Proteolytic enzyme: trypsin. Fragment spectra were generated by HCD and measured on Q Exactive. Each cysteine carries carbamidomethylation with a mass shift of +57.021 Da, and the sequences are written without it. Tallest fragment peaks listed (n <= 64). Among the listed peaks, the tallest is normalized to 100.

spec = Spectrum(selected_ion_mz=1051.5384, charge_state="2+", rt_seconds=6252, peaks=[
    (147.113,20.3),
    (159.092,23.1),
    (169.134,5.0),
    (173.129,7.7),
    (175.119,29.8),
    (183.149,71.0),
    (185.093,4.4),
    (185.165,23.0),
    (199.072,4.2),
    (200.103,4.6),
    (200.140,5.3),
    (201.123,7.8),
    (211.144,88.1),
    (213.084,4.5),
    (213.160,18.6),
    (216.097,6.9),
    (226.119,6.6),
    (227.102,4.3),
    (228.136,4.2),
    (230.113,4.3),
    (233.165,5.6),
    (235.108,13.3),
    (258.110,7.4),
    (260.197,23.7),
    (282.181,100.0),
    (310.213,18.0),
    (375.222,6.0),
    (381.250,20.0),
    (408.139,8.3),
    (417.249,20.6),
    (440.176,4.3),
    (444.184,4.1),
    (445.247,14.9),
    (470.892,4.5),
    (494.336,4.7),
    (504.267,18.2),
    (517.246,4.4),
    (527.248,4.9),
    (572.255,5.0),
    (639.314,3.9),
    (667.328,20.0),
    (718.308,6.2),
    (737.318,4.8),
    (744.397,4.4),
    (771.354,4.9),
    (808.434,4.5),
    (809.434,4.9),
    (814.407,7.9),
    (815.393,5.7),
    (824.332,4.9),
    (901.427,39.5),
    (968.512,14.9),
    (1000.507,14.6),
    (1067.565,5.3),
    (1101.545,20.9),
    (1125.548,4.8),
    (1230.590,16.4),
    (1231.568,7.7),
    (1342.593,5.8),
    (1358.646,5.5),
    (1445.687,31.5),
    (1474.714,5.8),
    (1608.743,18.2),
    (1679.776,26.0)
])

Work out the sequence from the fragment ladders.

The precursor ion at m/z 1051.5384 carries charge 2+, so its neutral mass is 2101.062 Da.

Series: y; read from: C-terminus; start: water plus a proton (19.018):
y1 147.113: +128.095 = K
y2 260.197: +113.084 = L/I
y3 375.222: +115.025 = D
y4 504.267: +129.045 = E
y5 667.328: +163.061 = Y
y6 814.407: +147.079 = F
y7 901.427: +87.020 = S
y8 1000.507: +99.080 = V
y9 1101.545: +101.038 = T
y10 1230.590: +129.045 = E
y11 1358.646: +128.056 = Q
y12 1445.687: +87.041 = S
y13 1608.743: +163.056 = Y
y14 1679.776: +71.033 = A
Remaining mass between the last y ion and MH+: 422.29 = a stretch of undetermined residues

From a start of one proton (1.007), the b ions read from the N-terminal end:
b2 213.160: +212.153 = perhaps L/I + V (order unknown)
b3 310.213: +97.053 = P
b5 494.336: +184.123 = perhaps A + L/I (order unknown)

From b 310.213, y 1679.776 and the neutral mass: 113.09 = L/I

Together the steps give (212.153 Da)PLAYSQETVSFYEDLK, with each open stretch written as its mass. L is written for L/I.

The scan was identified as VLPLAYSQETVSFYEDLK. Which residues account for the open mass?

- VL: calculated 212.152, observed 212.153
The whole peptide comes to 2101.062 Da, against 2101.062 measured.

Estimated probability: 99%
Labelled peaks:
mz,ion
147.11,y1
185.17,a2
213.16,b2
260.20,y2
282.18,int PLA
310.21,b3
375.22,y3
408.14,int YED
445.25,int PLAY
494.34,b5
504.27,y4
667.33,y5
814.41,y6
901.43,y7
1000.51,y8
1101.55,y9
1230.59,y10
1358.65,y11
1445.69,y12
1608.74,y13
1679.78,y14